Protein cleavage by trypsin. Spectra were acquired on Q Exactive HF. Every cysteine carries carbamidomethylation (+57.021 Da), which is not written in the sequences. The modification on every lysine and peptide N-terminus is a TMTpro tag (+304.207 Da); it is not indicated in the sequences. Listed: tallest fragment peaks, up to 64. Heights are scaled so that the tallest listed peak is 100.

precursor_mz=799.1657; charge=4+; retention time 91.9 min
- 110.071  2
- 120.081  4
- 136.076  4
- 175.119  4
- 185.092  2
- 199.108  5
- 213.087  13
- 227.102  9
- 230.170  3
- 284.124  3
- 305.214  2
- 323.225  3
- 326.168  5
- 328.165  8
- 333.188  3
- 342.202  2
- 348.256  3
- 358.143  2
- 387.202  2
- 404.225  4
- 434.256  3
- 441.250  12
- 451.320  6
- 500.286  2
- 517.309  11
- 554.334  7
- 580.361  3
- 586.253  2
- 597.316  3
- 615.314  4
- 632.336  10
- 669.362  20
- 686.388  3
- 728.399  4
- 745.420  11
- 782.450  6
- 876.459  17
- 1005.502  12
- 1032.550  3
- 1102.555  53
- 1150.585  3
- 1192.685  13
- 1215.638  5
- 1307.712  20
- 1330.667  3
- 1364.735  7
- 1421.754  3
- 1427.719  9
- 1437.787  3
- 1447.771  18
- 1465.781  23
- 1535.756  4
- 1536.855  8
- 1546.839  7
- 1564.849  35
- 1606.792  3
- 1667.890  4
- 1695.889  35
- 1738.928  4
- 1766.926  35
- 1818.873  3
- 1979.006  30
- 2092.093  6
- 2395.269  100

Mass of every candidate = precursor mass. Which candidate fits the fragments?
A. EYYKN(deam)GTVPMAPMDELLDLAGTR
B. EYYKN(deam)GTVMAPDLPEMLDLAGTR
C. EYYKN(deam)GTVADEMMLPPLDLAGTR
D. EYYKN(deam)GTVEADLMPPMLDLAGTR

Candidate B.

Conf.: very strong, 98%
Peak identities: 175.119: y(1), 333.188: y(3), 404.225: y(4), 517.309: y(5), 632.336: y(6), 745.420: y(7), 876.459: y(8), 1005.502: y(9), 1102.555: y(10), 1215.638: y(11), 1330.667: y(12), 1427.719: y(13), 434.256: b(1), 597.316: b(2), 1192.685: b(4), 1307.712: b(5), 1364.735: b(6), 1465.781: b(7), 1564.849: b(8), 1695.889: b(9), 1766.926: b(10), 1979.006: b(12), 2092.093: b(13), 387.202: y(4)-17, 500.286: y(5)-17, 615.314: y(6)-17, 728.399: y(7)-17, 1447.771: b(7)-18, 1546.839: b(8)-18, 1150.585: b(15)-18^2, 1437.787: a(7), 1536.855: a(8), 1667.890: a(9), 1738.928: a(10), 185.092: int PD-28, 199.108: int PE-28, 213.087: int PD, 227.102: int PE, 284.124: int APD, 326.168: int PDL, 342.202: int LDL, 358.143: int PEM, 586.253: int PEMLD, 136.076: immonium Y, 305.214: intact tag